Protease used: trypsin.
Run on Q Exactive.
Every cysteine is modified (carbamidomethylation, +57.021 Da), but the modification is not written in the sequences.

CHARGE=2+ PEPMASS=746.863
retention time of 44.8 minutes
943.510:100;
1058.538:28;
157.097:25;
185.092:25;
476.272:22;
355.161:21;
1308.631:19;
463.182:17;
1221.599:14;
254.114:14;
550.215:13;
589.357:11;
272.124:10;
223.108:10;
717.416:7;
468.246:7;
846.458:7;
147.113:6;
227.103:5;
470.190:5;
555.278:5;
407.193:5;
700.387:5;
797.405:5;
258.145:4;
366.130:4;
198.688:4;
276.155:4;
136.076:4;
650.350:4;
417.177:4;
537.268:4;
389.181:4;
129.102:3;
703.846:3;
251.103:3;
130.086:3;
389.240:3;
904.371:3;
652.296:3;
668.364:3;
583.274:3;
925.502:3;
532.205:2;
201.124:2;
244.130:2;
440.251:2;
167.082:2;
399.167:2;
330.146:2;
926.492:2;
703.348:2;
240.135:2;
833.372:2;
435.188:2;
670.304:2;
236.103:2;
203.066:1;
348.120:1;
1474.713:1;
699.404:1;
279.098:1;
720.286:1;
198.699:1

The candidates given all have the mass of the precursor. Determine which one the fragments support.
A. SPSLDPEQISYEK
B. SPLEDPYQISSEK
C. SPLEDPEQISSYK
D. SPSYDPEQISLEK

Option: D; peptide: SPSYDPEQISLEK.

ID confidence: 0.99
Assignments: 943.510 y8, 1058.538 y9, 157.097 a2, 185.092 b2, 476.272 y4, 355.161 PEQ internal, 1308.631 y11, 463.182 PSYD internal, 1221.599 y10, 254.114 b3-H2O, 550.215 b5, 589.357 y5, 272.124 b3, 223.108 SY-CO internal, 717.416 y6, 468.246 PEQI internal, 846.458 y7, 147.113 y1, 227.103 PE internal, 470.190 DPEQ internal, 555.278 PEQIS internal, 407.193 a4, 700.387 y6-NH3, 258.145 y2-H2O, 366.130 SYD internal, 276.155 y2, 136.076 imm(Y), 417.177 b4-H2O, 129.102 y1-H2O, 251.103 SY internal, 130.086 y1-NH3, 389.240 y3, 904.371 b8, 668.364 PEQISL internal, 925.502 y8-H2O, 532.205 b5-H2O, 201.124 IS internal, 244.130 a3, 167.082 b2-H2O, 926.492 y8-NH3, 703.348 y12²⁺, 435.188 b4, 348.120 SYD-H2O internal, 699.404 y6-H2O, 279.098 YD internal